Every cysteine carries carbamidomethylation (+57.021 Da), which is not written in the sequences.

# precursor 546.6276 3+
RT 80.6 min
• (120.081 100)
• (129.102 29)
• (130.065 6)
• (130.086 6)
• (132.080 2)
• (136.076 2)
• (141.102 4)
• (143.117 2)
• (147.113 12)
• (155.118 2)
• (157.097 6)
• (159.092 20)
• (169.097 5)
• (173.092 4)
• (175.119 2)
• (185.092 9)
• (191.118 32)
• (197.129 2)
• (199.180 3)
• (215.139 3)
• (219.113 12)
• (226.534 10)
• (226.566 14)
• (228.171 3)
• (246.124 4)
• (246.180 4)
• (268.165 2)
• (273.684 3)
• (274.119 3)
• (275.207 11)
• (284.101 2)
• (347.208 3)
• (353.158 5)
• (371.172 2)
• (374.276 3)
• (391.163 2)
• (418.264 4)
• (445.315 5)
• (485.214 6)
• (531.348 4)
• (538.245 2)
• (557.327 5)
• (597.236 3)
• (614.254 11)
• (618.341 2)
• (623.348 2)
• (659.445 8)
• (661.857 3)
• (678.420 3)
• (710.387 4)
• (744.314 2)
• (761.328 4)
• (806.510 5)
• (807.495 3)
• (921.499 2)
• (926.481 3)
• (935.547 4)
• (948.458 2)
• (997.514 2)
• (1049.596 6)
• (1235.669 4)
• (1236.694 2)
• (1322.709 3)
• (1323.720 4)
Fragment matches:
- 120.081: imm. F
- 129.102: y1-H2O+
- 130.086: y1-NH3+
- 141.102: int(AP-CO)
- 147.113: y1+
- 157.097: int(PS-CO)
- 159.092: imm. W
- 169.097: int(AP)
- 173.092: int(TA)
- 185.092: int(PS)
- 191.118: a2+
- 197.129: int(LT-H2O)
- 215.139: int(LT)
- 219.113: b2+
- 228.171: int(VK)
- 246.124: int(SW-CO)
- 273.684: y5++
- 274.119: int(SW)
- 275.207: y2+
- 353.158: int(PSW-H2O)
- 371.172: int(PSW)
- 374.276: y3+
- 391.163: int(NEF)
- 445.315: y4+
- 485.214: int(PSWN)
- 614.254: int(PSWNE)
- 618.341: y10++
- 659.445: y6+
- 661.857: y11++
- 710.387: y12++
- 761.328: int(PSWNEF)
- 806.510: y7+
- 935.547: y8+
- 1049.596: y9+
- 1235.669: y10+
- 1322.709: y11+
- 1323.720: y11+ iso1
Proposed sequence: FAPSWNEFLTAVKK, firm, 99%
Mods: none
Theoretical neutral mass: 1636.8613 Da
Mass error: -0.2 ppm
Intensity explained: 79%
Backbone bonds with an ion: 12 of 13
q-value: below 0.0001
Protein match: Carbohydrate ABC transporter substrate-binding protein, CUT1 family (Ferpe_0815, H9UBN8)
Location: 150-163
Species: Fervidobacterium pennivorans
Neutral mass: 1636.861 Da

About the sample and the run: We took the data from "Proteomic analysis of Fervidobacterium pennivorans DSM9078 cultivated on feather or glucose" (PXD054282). Sample source (organism): Fervidobacterium pennivorans DSM 9078. Sample conditions: strain: DSM 9078; genome: CP003260. Digest: trypsin. The experiment used Orbitrap Exploris 480 as its mass spectrometer.